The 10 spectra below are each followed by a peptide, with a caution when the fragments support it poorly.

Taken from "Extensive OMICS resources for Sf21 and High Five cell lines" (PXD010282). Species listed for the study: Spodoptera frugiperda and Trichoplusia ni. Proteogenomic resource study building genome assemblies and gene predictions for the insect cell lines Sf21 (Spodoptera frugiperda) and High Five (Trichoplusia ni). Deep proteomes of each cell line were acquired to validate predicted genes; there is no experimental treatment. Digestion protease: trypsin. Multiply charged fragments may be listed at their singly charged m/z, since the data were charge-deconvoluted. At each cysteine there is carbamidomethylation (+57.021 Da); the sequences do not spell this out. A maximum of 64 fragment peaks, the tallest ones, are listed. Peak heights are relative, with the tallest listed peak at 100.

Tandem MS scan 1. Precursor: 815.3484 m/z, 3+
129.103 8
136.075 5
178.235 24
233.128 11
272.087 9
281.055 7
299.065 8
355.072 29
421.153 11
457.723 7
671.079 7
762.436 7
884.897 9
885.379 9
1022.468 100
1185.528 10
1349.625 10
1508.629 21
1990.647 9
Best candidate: SSDTQGVPYCYYPSHYDTFR selected as M+1
ID confidence: 0.60
Observed mass: 2443.023 Da (M+1 peak)
Matched peaks:
136.075	immonium Y
272.087	b3-H2O
421.153	int. PYC
1022.468	y8
1185.528	y9
1508.629	y11

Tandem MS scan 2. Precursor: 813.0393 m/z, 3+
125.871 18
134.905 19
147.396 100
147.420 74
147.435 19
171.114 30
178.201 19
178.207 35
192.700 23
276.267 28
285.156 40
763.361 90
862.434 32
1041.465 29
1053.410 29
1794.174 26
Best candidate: VANASTGGSHNYSNDVVNSDNSVK selected as M+1
ID confidence: 0.60
Observed mass: 2436.096 Da (M+1 peak)
Matched peaks:
171.114	b2
285.156	b3
763.361	y7
862.434	y8

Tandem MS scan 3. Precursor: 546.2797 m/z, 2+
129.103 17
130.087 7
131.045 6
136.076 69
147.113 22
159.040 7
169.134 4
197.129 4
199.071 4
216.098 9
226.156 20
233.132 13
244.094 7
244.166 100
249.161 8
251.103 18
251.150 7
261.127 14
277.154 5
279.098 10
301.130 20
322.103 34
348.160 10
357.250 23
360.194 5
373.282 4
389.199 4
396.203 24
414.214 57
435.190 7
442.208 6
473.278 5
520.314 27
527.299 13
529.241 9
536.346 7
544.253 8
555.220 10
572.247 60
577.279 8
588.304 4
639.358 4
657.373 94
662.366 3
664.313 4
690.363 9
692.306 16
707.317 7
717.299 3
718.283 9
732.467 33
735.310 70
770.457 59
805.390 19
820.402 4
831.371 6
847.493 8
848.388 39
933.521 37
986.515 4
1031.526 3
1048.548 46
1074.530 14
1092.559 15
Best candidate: (carb)-DYLHYLPK
ID confidence: 0.85
PTMs: carbamylation on the N-terminus
Elemental formula: C52H74N12O14
Monoisotopic mass: 1090.5447 Da
Precursor error: +0.1 ppm
Observed mass: 1090.545 Da
Residues whose order the peaks leave open: none
Matched peaks:
129.103	y1-H2O
130.087	y1-NH3
131.045	a1
136.076	immonium Y
147.113	y1
159.040	b1
226.156	y2-H2O
244.166	y2
249.161	int. YL-CO
251.150	int. LH
277.154	int. YL
301.130	int. HY
322.103	b2
357.250	y3
414.214	int. YLH
435.190	b3
520.314	y4
527.299	int. LHYL
544.253	a4
572.247	b4
577.279	int. YLHY
657.373	y5
707.317	a5
717.299	b5-H2O
735.310	b5
770.457	y6
820.402	a6
848.388	b6
933.521	y7

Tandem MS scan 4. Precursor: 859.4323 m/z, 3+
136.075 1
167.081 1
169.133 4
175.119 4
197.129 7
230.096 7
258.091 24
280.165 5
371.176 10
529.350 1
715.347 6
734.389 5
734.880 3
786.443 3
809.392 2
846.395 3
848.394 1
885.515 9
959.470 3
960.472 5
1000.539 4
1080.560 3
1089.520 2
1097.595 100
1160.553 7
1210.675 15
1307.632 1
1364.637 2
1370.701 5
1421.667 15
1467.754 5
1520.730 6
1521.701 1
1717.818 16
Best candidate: ERLKEQLEAGGGTVYSHFDDVPK selected as M+1
ID confidence: 0.65
Observed mass: 2575.275 Da (M+1 peak)
Matched peaks:
136.075	immonium Y
169.133	int. VP-CO
197.129	int. VP
734.880	b14²⁺
960.472	y18²⁺
1080.560	b9-NH3
1089.520	y9-H2O
1097.595	b9
1307.632	y11
1364.637	y12
1421.667	y13

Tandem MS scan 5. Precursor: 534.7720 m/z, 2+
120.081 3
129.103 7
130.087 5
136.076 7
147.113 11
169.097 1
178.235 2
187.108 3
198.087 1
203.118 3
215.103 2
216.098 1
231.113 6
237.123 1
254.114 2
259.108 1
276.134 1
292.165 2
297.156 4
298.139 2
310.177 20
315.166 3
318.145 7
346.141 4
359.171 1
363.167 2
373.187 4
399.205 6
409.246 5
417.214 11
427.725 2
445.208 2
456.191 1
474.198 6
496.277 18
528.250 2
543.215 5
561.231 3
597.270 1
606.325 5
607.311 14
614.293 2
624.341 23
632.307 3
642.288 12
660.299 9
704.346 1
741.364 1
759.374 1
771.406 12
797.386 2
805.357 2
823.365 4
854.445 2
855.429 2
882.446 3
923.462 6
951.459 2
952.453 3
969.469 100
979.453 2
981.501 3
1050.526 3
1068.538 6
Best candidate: VDT(-h2o)FQSVYK
ID confidence: 0.90
PTMs: dehydration on T3
Elemental formula: C50H73N11O15
Monoisotopic mass: 1067.5288 Da
Precursor error: +0.6 ppm
Observed mass: 1067.529 Da
Residues whose order the peaks leave open: none
Matched peaks:
120.081	immonium F
129.103	y1-H2O
130.087	y1-NH3
136.076	immonium Y
147.113	y1
187.108	a2
198.087	int. QS-H2O
203.118	int. T(-h2o)F-CO
215.103	b2
216.098	int. QS
231.113	int. T(-h2o)F
276.134	int. FQ
292.165	y2-H2O
297.156	int. QSV-H2O
298.139	b3
310.177	y2
315.166	int. QSV
346.141	int. DT(-h2o)F
359.171	int. T(-h2o)FQ
363.167	int. FQS
409.246	y3
417.214	a4
427.725	y7²⁺
445.208	b4
474.198	int. DT(-h2o)FQ
496.277	y4
606.325	y5-H2O
607.311	y5-NH3
624.341	y5
632.307	a6
642.288	b6-H2O
660.299	b6
741.364	b7-H2O
759.374	b7
771.406	y6
854.445	y7
951.459	y8-H2O
952.453	y8-NH3
969.469	y8
1068.538	p

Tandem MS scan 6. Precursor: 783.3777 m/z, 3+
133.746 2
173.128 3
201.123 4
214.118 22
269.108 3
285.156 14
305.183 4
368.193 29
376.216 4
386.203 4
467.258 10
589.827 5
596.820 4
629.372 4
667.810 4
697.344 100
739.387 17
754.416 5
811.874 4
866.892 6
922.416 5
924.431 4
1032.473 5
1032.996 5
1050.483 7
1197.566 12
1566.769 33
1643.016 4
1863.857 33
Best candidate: (carb)-GLATVIESEAHFQTEMANAGTK
ID confidence: 0.40
Observed mass: 2347.111 Da
Matched peaks:
173.128	int. TV-CO
201.123	int. TV
214.118	b2
285.156	b3
305.183	y3
368.193	b4-H2O
376.216	y4
386.203	b4
467.258	b5-H2O
667.810	y12²⁺
866.892	y16-H2O²⁺
922.416	y9
1032.473	y19²⁺
1050.483	y10
1197.566	y11
1863.857	y17

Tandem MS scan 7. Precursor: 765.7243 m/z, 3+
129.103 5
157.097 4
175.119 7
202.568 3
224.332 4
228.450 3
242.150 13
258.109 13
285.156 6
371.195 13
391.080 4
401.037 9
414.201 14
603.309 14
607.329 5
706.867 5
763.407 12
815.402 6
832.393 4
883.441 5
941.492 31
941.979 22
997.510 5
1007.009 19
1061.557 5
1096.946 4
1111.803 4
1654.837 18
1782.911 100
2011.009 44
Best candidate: (carb)-LQEVQELAEQLRPDAEVER
ID confidence: 0.90
PTMs: carbamylation on the N-terminus
Elemental formula: C96H159N29O36
Monoisotopic mass: 2294.1503 Da
Precursor error: +0.4 ppm
Observed mass: 2294.151 Da
Residues whose order the peaks leave open: A8-R12, P13-D14, A15-E18
Matched peaks:
129.103	a1
157.097	b1
175.119	y1
242.150	int. QL
258.109	int. QE
285.156	b2
371.195	int. QEL
414.201	b3
603.309	y5
706.867	y12²⁺
763.407	y13²⁺
815.402	y7
883.441	b7
941.492	y16²⁺
997.510	y17-NH3²⁺
1654.837	y14
1782.911	y15
2011.009	y17

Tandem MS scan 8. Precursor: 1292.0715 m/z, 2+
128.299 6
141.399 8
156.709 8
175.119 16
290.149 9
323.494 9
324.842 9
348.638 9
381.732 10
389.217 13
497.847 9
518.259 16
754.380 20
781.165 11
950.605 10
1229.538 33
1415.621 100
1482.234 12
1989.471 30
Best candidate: ETSSLNSTM(ox)TVWSSEGDHVEVDR selected as M+1
ID confidence: 0.90
PTMs: oxidation on M9
Elemental formula: C105H164N30O44S
Monoisotopic mass: 2581.1238 Da
Observed mass: 2582.128 Da (M+1 peak)
Residues whose order the peaks leave open: E1-V11, S13-D17, H18-V19
Matched peaks:
175.119	y1
290.149	y2
389.217	y3
518.259	y4
754.380	y6
1229.538	y11
1415.621	y12

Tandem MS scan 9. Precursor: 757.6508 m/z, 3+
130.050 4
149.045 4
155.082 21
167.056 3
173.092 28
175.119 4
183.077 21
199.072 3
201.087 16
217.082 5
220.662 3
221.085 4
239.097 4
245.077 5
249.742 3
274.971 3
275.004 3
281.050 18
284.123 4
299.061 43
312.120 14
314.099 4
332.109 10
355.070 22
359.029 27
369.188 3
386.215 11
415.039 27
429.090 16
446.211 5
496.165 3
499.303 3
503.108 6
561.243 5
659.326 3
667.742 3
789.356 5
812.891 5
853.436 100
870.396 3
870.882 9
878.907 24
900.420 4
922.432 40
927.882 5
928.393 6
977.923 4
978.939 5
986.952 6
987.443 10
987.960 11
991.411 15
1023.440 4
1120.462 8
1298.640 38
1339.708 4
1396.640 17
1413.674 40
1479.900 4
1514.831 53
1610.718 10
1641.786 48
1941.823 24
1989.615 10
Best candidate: EAESDEVDGRYS(ph)PPCLPNR
ID confidence: 0.99
PTMs: phosphorylation on S12
Elemental formula: C90H140N27O38PS
Monoisotopic mass: 2269.9311 Da
Precursor error: -0.2 ppm
Observed mass: 2269.931 Da
Residues whose order the peaks leave open: E1-A2, V7-D8, G9-S12, P17-N18
Matched peaks:
173.092	a2
175.119	y1
183.077	b2-H2O
199.072	int. ES-H2O
201.087	b2
217.082	int. ES
245.077	int. DE
312.120	b3-H2O
314.099	int. ESD-H2O
332.109	int. ESD
369.188	y3-NH3
386.215	y3
499.303	y4
659.326	y5
853.436	y7
870.396	y14²⁺
878.907	y15-H3PO4²⁺
922.432	y16-H3PO4²⁺
927.882	y15²⁺
986.952	y17-H3PO4²⁺
1298.640	y11-H3PO4
1396.640	y11
1413.674	y12-H3PO4
1610.718	y13
1641.786	y14-H3PO4
1941.823	y16

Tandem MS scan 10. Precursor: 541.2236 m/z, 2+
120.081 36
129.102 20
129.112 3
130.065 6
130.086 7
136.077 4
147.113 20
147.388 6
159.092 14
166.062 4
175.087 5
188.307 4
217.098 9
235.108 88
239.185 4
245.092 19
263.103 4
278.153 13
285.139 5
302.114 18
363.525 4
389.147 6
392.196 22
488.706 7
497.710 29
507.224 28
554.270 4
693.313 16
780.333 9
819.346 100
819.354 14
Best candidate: D(-h2o)FGSWDNMK
ID confidence: 0.25
Observed mass: 1080.433 Da
Matched peaks:
120.081	immonium F
129.102	y1-H2O
130.086	y1-NH3
147.113	y1
159.092	immonium W
217.098	a2
245.092	b2
278.153	y2
302.114	b3
389.147	b4
392.196	y3
507.224	y4
780.333	y6
819.346	y7-H2O